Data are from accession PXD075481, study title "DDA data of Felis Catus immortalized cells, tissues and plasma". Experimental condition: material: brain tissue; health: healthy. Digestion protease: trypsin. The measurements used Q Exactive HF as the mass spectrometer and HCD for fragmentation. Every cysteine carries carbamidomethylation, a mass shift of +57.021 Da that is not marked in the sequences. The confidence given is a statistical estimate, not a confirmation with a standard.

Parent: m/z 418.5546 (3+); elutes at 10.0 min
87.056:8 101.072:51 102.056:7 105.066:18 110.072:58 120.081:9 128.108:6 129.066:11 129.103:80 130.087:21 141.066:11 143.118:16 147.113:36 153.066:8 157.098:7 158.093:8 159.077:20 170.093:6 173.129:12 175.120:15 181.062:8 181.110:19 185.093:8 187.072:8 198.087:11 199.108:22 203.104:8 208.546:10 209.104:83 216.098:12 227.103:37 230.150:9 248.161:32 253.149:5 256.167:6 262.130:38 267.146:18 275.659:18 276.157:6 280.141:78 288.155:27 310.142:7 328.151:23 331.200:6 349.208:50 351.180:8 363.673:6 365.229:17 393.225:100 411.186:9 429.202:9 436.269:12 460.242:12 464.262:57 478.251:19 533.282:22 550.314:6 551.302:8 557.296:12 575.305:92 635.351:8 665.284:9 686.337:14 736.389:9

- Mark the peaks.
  {"y1+ +K": 147.11, "y2+ +T": 248.16, "y3+ +T": 349.21, "y4+ +E": 478.25, "y5+ +P": 575.31, "y5++": 288.16, "b2+ +HA": 209.10, "b3+ +A": 280.14, "b4+ +L": 393.23, "b5+ +A": 464.26, "y1-H2O+": 129.10, "y1-NH3+": 130.09, "y2-H2O+": 230.15, "y3-H2O+": 331.20, "y4-H2O+": 460.24, "y5-H2O+": 557.30, "y6-NH3+": 686.34, "b3-H2O+": 262.13, "b6-H2O+": 533.28, "b6-H2O++": 267.15, "a2+": 181.11, "a4+": 365.23, "a5+": 436.27, "int(AS-H2O)": 141.07, "int(AS)": 159.08, "int(TT-H2O)": 185.09, "int(SQ-H2O)": 198.09, "int(PE-CO)": 199.11, "int(TT)": 203.10, "int(SQ)": 216.10, "int(PE)": 227.10, "int(AAL)": 256.17, "int(PET-H2O)": 310.14, "int(PET)": 328.15, "int(PETT)": 429.20, "immonium Q": 101.07, "immonium E": 102.06, "immonium H": 110.07}

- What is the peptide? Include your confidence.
  HAALASQPETTK
P(correct): 99%